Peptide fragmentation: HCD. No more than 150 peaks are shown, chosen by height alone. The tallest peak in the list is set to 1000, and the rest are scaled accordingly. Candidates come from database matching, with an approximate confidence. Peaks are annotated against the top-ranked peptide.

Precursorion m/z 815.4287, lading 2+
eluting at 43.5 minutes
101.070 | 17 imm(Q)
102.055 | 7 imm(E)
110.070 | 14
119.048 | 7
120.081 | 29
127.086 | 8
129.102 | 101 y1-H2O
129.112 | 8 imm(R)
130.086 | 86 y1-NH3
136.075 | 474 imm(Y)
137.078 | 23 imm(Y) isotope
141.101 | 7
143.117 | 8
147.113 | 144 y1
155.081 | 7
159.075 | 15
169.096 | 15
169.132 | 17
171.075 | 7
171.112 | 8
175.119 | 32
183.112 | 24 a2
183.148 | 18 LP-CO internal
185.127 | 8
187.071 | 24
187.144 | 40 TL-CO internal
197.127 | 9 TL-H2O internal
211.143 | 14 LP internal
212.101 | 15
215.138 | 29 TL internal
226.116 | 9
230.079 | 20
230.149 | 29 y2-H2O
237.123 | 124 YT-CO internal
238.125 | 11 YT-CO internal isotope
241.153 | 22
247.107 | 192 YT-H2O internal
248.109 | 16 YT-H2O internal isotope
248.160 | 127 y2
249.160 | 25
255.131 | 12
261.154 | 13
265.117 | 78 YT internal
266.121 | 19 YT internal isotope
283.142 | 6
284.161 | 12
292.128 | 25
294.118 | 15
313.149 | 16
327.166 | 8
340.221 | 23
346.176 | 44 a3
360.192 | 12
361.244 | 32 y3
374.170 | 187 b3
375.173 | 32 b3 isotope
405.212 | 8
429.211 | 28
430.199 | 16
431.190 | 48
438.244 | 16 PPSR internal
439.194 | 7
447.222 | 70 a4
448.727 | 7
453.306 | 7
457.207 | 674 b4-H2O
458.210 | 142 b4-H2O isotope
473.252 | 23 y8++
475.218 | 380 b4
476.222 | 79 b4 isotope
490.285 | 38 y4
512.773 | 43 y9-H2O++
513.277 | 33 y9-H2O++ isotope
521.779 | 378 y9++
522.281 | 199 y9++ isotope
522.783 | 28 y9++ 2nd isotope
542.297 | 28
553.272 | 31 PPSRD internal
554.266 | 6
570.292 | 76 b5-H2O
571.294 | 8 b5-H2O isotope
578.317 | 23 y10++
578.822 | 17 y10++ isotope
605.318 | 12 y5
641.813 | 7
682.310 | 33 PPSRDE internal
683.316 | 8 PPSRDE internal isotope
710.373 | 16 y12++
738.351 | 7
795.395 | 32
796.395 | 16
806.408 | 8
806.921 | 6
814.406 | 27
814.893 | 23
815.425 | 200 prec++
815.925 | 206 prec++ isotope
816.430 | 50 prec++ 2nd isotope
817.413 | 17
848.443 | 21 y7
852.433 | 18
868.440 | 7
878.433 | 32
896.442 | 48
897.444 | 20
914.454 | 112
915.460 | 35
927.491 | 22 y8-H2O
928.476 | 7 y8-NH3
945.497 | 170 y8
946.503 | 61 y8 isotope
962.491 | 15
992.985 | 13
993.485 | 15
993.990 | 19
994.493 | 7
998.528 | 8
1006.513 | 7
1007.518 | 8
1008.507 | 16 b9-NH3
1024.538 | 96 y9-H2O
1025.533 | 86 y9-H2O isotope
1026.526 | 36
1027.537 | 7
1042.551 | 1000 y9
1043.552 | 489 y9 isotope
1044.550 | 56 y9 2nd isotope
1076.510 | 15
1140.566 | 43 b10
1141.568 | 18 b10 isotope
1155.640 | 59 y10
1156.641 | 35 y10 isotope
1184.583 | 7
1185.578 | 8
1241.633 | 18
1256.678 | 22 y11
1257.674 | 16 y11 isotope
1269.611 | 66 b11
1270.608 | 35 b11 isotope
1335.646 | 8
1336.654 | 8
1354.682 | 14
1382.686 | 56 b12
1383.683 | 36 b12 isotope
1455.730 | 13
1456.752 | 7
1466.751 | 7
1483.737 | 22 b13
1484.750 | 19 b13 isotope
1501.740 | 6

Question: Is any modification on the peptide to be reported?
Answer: Yes, this peptide has cyclisation to pyroglutamate on the N-terminus.

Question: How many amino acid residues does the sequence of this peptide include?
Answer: Number of residues: 14.

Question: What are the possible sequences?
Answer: {"(-17.03)-QVYTLPPSRDELTK": "99%"}

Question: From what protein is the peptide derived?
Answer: Immunoglobulin gamma-1 heavy chain (P0DOX5), residues 349 to 362; number of other genes with the same peptide: 1.